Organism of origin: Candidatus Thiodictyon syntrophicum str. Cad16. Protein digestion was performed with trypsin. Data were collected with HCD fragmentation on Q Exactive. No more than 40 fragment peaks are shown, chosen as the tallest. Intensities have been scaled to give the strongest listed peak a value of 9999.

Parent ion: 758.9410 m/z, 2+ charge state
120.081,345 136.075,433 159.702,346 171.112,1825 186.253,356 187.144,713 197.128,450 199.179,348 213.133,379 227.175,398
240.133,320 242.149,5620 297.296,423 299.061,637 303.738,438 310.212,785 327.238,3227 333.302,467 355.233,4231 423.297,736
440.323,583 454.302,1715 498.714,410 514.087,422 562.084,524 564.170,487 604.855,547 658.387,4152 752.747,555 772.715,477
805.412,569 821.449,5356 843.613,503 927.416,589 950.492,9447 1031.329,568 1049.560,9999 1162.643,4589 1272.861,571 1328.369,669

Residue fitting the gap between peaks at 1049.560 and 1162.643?
A difference of 113.083 is observed; it matches leucine or isoleucine (L/I), residue mass 113.084.

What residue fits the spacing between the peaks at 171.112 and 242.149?
The difference is 71.037, which corresponds to alanine (A), residue mass 71.037.

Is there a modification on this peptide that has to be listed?
No.

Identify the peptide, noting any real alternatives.
IGALLVEYPTLTAR (99%)

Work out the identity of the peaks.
{"658.387": "y6", "821.449": "y7", "950.492": "y8", "1049.560": "y9", "1162.643": "y10", "171.112": "b2", "242.149": "b3", "355.233": "b4", "327.238": "a4", "199.179": "internal LL-CO", "227.175": "internal LL", "136.075": "imm. Y"}

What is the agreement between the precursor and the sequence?
Calculated m/z 758.9403 implies an error of +0.9 ppm.

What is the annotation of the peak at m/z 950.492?
The ion observed at m/z 950.492 is y8. It represents the last 8 residues (EYPTLTAR), charge 1+.

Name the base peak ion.
m/z 1049.560 is y9: the last 9 residues (VEYPTLTAR), charge 1+.